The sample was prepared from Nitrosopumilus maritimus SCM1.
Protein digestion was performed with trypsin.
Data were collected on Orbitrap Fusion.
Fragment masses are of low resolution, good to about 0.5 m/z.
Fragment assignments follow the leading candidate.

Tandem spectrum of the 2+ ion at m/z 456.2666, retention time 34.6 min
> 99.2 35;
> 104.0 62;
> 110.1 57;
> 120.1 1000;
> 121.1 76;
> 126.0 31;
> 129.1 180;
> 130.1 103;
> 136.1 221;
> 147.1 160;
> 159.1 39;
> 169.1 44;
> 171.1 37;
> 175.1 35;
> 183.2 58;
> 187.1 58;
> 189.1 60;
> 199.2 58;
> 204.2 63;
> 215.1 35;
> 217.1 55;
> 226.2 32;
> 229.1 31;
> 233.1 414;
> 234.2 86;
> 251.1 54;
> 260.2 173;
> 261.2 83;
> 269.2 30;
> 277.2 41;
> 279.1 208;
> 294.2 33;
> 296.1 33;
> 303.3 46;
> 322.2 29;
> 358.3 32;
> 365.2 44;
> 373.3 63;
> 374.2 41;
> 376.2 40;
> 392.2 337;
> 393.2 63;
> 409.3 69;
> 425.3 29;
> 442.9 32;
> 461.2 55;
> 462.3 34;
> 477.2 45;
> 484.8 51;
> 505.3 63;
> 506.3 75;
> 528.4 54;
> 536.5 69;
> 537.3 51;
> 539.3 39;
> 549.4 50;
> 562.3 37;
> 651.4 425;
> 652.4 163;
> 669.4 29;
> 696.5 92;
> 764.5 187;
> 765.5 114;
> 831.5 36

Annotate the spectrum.
147.1	y1
260.2	y2
373.3	y3
536.5	y4
651.4	y5
764.5	y6
261.2	b2
376.2	b3
539.3	b4
652.4	b5
129.1	y1-H2O
358.3	b3-H2O
233.1	a2
136.1	immonium Y

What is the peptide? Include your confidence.
FLDYLIK, very high, 99%

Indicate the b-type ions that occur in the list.
b2, b3, b4 and b5.

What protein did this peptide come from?
Transcriptional regulator (Nmar_1497, A9A4T9), residues 87 to 93.

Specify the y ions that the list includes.
y1, y2, y3, y4, y5 and y6.

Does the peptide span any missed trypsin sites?
Zero.